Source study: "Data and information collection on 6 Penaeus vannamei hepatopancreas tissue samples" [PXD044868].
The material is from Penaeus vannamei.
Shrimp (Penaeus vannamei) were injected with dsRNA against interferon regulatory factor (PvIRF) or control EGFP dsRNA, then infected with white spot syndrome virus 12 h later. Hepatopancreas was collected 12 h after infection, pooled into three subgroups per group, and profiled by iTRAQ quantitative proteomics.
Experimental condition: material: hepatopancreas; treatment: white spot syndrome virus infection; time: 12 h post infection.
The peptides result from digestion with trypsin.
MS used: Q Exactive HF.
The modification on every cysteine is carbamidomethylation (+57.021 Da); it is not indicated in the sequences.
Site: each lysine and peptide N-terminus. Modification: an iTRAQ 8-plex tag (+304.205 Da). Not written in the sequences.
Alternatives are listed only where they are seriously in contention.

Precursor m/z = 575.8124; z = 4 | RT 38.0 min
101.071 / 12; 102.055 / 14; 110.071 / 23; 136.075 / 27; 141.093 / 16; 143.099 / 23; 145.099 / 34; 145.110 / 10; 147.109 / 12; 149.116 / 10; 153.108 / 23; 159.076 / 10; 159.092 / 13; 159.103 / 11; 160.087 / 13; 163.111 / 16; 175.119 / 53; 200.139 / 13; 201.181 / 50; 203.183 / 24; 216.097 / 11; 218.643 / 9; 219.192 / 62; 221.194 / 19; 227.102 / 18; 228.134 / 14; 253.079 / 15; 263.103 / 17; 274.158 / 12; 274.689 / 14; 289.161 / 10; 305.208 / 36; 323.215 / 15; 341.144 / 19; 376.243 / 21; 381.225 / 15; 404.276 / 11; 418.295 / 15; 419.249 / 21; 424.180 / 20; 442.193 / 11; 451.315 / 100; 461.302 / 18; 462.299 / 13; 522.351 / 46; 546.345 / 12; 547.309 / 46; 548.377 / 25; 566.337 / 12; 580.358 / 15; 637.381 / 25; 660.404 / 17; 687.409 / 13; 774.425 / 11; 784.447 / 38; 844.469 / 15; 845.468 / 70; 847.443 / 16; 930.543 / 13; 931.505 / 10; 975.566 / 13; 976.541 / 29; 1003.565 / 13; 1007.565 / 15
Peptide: NQLTTNPENTVFDAK (99%)
Modified residues: only the fixed ones
Calculated monoisotopic mass: 2299.2269 Da
Precursor error: -2.8 ppm
Matched intensity: 34%
Cleavages seen: 8 of 14
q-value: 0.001
Neutral mass: 2299.220 Da
Interpreted peaks:
101.071 / 12 imm(Q); 102.055 / 14 imm(E); 110.071 / 23 ?; 136.075 / 27 ?; 141.093 / 16 ?; 143.099 / 23 ?; 145.099 / 34 ?; 145.110 / 10 ?; 147.109 / 12 ?; 149.116 / 10 ?; 153.108 / 23 ?; 159.076 / 10 ?; 159.092 / 13 ?; 159.103 / 11 ?; 160.087 / 13 ?; 163.111 / 16 ?; 175.119 / 53 ?; 200.139 / 13 ?; 201.181 / 50 ?; 203.183 / 24 ?; 216.097 / 11 ?; 218.643 / 9 ?; 219.192 / 62 ?; 221.194 / 19 ?; 227.102 / 18 ?; 228.134 / 14 ?; 253.079 / 15 ?; 263.103 / 17 ?; 274.158 / 12 ?; 274.689 / 14 ?; 289.161 / 10 ?; 305.208 / 36 ?; 323.215 / 15 ?; 341.144 / 19 int(NPE); 376.243 / 21 ?; 381.225 / 15 ?; 404.276 / 11 ?; 418.295 / 15 ?; 419.249 / 21 b1+; 424.180 / 20 ?; 442.193 / 11 int(TNPE); 451.315 / 100 y1+; 461.302 / 18 ?; 462.299 / 13 ?; 522.351 / 46 y2+; 546.345 / 12 ?; 547.309 / 46 b2+; 548.377 / 25 ?; 566.337 / 12 ?; 580.358 / 15 ?; 637.381 / 25 y3+; 660.404 / 17 b3+; 687.409 / 13 ?; 774.425 / 11 ?; 784.447 / 38 y4+; 844.469 / 15 b5-H2O+; 845.468 / 70 b5-NH3+; 847.443 / 16 ?; 930.543 / 13 ?; 931.505 / 10 ?; 975.566 / 13 ?; 976.541 / 29 b6+; 1003.565 / 13 ?; 1007.565 / 15 ?